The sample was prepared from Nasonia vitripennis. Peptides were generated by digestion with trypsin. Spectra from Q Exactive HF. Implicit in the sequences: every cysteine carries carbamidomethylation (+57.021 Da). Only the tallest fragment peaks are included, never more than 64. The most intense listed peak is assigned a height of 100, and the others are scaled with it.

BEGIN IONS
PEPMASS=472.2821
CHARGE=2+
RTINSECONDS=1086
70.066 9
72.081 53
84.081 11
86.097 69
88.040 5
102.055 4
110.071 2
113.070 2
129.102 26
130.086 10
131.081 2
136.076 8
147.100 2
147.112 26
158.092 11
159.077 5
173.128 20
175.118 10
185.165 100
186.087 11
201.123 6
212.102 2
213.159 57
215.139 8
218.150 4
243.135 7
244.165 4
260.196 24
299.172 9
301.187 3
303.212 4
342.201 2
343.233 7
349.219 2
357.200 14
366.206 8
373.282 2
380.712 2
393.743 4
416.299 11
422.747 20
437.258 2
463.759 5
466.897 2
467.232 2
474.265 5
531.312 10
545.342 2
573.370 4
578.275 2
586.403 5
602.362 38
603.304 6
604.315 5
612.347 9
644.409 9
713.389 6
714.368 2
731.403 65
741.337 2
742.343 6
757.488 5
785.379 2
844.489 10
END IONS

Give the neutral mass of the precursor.
Result 942.550 Da; calc: (m/z − 1.00728) × 2.

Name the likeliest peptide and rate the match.
VLEGEIRK
How sure: very high
Also possible: nothing close

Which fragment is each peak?
147.112,y1
303.212,y2
416.299,y3
545.342,y4
602.362,y5
731.403,y6
366.206,y6^2
844.489,y7
422.747,y7^2
213.159,b2
342.201,b3
129.102,y1-18
130.086,y1-17
713.389,y6-18
714.368,y6-17
357.200,y6-18^2
185.165,a2
215.139,int. LE-28
243.135,int. LE
72.081,immonium V
84.081,immonium K-17
86.097,immonium L/I
102.055,immonium E
Probable second peptide in the scan: NALAAINKK/2 at m/z 471.79, with b2 186.087, b3 299.172, y5 573.370, y6 644.409, y7 757.488